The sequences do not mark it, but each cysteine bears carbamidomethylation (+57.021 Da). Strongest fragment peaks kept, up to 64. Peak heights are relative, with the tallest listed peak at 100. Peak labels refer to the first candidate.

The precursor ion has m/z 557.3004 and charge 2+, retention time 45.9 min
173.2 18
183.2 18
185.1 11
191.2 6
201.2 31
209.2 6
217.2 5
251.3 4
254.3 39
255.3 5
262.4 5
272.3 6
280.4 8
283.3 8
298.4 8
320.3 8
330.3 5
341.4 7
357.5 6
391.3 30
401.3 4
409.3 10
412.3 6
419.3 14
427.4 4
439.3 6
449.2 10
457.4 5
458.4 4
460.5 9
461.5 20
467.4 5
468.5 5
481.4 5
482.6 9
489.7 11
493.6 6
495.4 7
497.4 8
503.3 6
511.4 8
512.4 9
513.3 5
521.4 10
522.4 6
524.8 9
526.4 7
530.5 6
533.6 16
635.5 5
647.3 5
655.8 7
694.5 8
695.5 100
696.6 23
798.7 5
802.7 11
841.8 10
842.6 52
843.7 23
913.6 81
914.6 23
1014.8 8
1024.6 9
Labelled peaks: 185.1 y1 | 298.4 y2 | 461.5 y3 | 695.5 y5 | 842.6 y6 | 913.6 y7 | 457.4 y7++ | 201.2 b2 | 272.3 b3 | 419.3 b4 | 280.4 y2-H2O | 530.5 y4-H2O | 183.2 b2-H2O | 254.3 b3-H2O | 401.3 b4-H2O | 635.5 b6-H2O | 173.2 a2 | 391.3 a4 | 696.6 y5 isotope | 843.7 y6 isotope | 914.6 y7 isotope
First choice: VTAFFSYLR[Label:13C(6)15N(4)] - 0.99
PTMs: a heavy SILAC label on R9; Elemental formula: C48[13C]6H78N8[15N]4O13; Theoretical neutral mass: 1112.5894 Da; Explained intensity: 63%; Bond coverage: 6 of 8; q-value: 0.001; Protein: Partitioning protein REP1 (REP1, P03871); Species: Saccharomyces cerevisiae

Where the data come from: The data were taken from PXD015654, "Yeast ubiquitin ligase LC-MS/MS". This one is from Saccharomyces cerevisiae. The sample: material: cells; medium: synthetic complete medium (SILAC light/heavy); time: early logarithmic phase. The protein sample was treated with trypsin for digestion. MS instrument: LTQ Orbitrap Velos | fragmentation: CID. MS2 resolution: low (0.5 m/z tolerance).